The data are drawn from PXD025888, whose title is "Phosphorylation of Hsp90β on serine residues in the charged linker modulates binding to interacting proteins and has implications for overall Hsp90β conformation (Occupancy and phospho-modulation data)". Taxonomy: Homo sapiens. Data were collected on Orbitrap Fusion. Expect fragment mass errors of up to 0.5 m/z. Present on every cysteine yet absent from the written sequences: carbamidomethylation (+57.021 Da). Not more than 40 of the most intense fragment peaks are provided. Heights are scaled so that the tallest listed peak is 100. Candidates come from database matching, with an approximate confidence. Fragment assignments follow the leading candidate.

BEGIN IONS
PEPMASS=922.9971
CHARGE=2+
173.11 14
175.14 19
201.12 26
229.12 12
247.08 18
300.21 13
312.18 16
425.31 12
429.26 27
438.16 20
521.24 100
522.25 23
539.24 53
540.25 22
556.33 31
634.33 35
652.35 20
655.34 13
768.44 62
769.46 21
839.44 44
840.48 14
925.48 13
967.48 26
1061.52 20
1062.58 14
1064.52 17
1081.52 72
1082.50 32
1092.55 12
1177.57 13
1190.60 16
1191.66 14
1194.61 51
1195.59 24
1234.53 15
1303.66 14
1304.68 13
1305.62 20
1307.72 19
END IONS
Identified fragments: 540.25 (y4), 1061.52 (y9), 1190.60 (y10 +E), 1303.66 (y11 +I), 652.35 (y11++), 201.12 (b2 +SL), 300.21 (b3 +V), 429.26 (b4 +E), 1305.62 (b12), 173.11 (a2), 655.34 (y5 or b6), 1062.58 (y9 isotope), 1191.66 (y10 isotope), 1304.68 (y11 isotope)
Ranked matches:
1. SLVEIIEHGLVDEQQK(+8) (98%)
PTMs: a heavy SILAC label on K16; Formula: C74[13C]6H133N19[15N]2O28; Monoisotopic mass: 1843.9771 Da; Error: +1.4 ppm; Protein: Splicing factor 3B subunit 1 (SF3B1, O75533); Location: 685-700; Measured neutral mass: 1843.980 Da; Order not fixed by the main ion series: S1-L2, H8-D12, E13-K16